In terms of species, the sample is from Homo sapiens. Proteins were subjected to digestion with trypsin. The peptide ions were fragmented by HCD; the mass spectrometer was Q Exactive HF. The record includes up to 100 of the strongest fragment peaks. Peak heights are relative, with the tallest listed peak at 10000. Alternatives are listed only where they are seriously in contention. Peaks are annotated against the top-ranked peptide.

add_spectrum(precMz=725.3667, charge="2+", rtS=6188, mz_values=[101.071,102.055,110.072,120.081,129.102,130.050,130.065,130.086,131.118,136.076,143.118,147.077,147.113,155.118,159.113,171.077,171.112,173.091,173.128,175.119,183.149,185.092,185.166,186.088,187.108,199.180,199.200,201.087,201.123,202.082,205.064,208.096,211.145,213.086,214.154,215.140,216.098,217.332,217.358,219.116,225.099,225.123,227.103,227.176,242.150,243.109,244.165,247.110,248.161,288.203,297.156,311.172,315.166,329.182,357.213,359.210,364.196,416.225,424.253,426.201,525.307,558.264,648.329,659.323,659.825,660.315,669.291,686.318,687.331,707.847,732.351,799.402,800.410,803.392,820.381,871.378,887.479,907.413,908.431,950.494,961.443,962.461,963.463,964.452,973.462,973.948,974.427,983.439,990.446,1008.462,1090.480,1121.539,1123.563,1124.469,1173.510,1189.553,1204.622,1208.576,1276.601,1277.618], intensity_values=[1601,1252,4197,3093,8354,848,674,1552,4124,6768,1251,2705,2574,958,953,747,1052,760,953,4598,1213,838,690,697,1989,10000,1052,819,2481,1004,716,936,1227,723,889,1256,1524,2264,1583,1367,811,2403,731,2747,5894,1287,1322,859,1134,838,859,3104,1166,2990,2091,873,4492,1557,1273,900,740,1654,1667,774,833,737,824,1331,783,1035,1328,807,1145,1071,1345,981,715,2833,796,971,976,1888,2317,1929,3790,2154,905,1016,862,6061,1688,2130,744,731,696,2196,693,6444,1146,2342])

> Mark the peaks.
y1-H2O+ 129.102 | y11+ 1208.576 | y9+ 1008.462 | b2+ 242.150 | b3-H2O+ 311.172 | b3+ 329.182 | y8+ 907.413 | y1+ 147.113 | b2-NH3+ 225.123 | y10+ 1121.539 | y5+ 648.329 | imm. Q 101.071 | y1-NH3+ 130.086 | y7+ 820.381 | b4-H2O+ 424.253 | y2+ 248.161 | a2+ 214.154 | y9-H2O+ 990.446 | y12-H2O++ 659.825 | b5-H2O+ 525.307 | y12-NH3++ 660.315

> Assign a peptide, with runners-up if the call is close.
IQSITSGDWDVTK (prob. 99%)

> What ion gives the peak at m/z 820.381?
The ion observed at m/z 820.381 is y7+. It represents the last 7 residues (GDWDVTK), charge 1+.

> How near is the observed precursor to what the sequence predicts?
Computed m/z 725.3646, giving +2.8 ppm error.

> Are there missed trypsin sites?
No site was missed.

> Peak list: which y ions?
y1, y2, y5, y7, y8, y9, y10 and y11.